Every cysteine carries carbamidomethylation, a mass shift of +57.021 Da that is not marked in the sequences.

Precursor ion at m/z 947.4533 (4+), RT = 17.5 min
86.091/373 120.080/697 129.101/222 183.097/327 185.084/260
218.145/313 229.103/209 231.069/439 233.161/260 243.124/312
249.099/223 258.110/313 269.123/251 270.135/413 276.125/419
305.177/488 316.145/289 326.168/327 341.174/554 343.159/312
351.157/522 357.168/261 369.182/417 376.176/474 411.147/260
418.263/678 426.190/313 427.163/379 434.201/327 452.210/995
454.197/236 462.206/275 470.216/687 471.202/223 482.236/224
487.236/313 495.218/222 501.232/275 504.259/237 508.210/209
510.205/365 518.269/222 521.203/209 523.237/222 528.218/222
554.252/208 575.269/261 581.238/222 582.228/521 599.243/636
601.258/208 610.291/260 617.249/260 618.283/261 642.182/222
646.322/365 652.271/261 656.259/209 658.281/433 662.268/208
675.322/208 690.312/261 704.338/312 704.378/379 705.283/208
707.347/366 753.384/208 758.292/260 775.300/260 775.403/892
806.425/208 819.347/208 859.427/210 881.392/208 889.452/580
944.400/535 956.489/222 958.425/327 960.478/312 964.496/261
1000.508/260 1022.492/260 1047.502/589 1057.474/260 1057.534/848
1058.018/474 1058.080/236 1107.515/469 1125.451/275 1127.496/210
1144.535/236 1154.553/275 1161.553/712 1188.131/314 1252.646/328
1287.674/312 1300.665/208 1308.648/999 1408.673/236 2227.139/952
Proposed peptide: [Gln->pyro-Glu]-QASVTM[Oxidation]GPSGNGGAAGAFLDAALAQHVFNSANAGNDLSAK
Probability correct: 90%
Also possible: nothing close
Chemical formula: C160H248N48O57S
Error: +3.6 ppm
Share of listed intensity explained: 33%
Bonds covered: 14 of 39
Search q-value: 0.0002
Protein match: Hop family adhesin AlpB (alpB, A0A7K1P1C6)
Measured neutral mass: 3785.784 Da
Residues whose order the peaks leave open: Q1-V4, G7-F18, D20-A21, A22-H26, V27-F28, A33-D36, S38-K40
Ions assigned: F immonium at 120.080 | y1-18 at 129.101 | int DAA at 258.110 | y3 at 305.177 | b4 at 369.182 | y4 at 418.263 | b5-18 at 452.210 | b5 at 470.216 | b6-18 at 599.243 | b6 at 617.249 | b7-18 at 656.259 | y14(2+) at 704.338 | y8 at 775.403 | y9 at 889.452 | y10 at 960.478 | y19(2+) at 964.496 | y11 at 1047.502 | y21(2+) at 1057.534 | b13-18 at 1125.451 | y12-17 at 1144.535 | y12 at 1161.553 | y22 at 2227.139

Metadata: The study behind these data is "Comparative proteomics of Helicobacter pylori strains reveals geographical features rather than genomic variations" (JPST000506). Experimental condition: organism: Helicobacter pylori. Enzyme: trypsin.